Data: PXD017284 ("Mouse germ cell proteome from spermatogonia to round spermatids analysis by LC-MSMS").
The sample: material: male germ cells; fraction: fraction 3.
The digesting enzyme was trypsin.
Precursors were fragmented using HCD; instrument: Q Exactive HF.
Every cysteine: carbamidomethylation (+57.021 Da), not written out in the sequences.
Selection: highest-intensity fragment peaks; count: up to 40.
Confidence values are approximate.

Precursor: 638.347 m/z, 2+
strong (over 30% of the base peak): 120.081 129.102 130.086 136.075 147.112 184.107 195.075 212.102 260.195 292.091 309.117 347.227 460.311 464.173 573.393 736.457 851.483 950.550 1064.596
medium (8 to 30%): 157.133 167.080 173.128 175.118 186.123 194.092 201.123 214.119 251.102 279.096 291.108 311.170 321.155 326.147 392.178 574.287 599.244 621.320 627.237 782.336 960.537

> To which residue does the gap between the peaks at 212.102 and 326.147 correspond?
Spacing 114.045 -> asparagine (N), residue mass 114.043.

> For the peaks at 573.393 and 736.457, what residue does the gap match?
The residue matching the gap of 163.064 is tyrosine (Y), residue mass 163.063.

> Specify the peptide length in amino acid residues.
11 amino acid residues.

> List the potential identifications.
NPNVDYLLSIK
Estimated confidence: confident

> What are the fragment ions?
147.112 (y_1 +K) | 260.195 (y_2 +I) | 347.227 (y_3 +S) | 460.311 (y_4 +L) | 573.393 (y_5 +L) | 736.457 (y_6 +Y) | 851.483 (y_7 +D) | 950.550 (y_8 +V) | 1064.596 (y_9 +N) | 212.102 (b_2 +NP) | 326.147 (b_3 +N) | 129.102 (y_1-H2O) | 130.086 (y_1-NH3) | 194.092 (b_2-H2O) | 195.075 (b_2-NH3) | 309.117 (b_3-NH3) | 184.107 (a_2) | 173.128 (int LS-CO) | 186.123 (int NV-CO) | 201.123 (int LS) | 214.119 (int NV) | 251.102 (int DY-CO) | 279.096 (int DY) | 311.170 (int PNV) | 392.178 (int DYL) | 136.075 (immonium Y)